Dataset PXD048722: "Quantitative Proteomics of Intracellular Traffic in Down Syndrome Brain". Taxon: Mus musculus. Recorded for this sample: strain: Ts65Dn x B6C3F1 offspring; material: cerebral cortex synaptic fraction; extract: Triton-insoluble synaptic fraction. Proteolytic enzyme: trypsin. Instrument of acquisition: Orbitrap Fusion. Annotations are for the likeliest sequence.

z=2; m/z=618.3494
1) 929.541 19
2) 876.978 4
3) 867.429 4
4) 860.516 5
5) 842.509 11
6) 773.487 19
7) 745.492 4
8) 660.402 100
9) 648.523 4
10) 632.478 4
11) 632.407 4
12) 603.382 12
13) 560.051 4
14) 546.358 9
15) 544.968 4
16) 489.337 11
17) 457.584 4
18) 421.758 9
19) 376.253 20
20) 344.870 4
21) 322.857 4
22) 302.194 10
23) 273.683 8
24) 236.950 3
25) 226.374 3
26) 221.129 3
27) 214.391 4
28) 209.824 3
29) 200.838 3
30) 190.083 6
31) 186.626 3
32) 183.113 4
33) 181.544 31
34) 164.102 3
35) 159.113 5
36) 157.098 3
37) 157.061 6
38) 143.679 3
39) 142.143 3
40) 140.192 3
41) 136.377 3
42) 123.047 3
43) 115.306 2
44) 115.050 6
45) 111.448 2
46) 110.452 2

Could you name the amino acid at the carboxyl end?
Glycine, symbol G.

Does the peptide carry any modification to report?
Yes. Modification list: a TMTpro tag on the N-terminus.

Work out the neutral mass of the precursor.
Take the m/z, subtract 1.00728, multiply what remains by 2, and you get 1234.684 Da.

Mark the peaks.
[(190.083, "y3 +GGG"), (376.253, "b1 +(tmtpro)-A"), (489.337, "b2 +I"), (546.358, "b3 +G"), (603.382, "b4 +G"), (660.402, "b5 +G"), (773.487, "b6 +L"), (860.516, "b7 +S"), (115.050, "y2-H2O"), (842.509, "b7-H2O"), (929.541, "b8-H2O"), (632.407, "a5"), (745.492, "a6"), (157.098, "int(VG)")]

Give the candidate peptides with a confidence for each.
(tmtpro)-AIGGGLSSVGGG
ID confidence: 99%

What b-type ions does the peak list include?
b1, b2, b3, b4, b5, b6 and b7.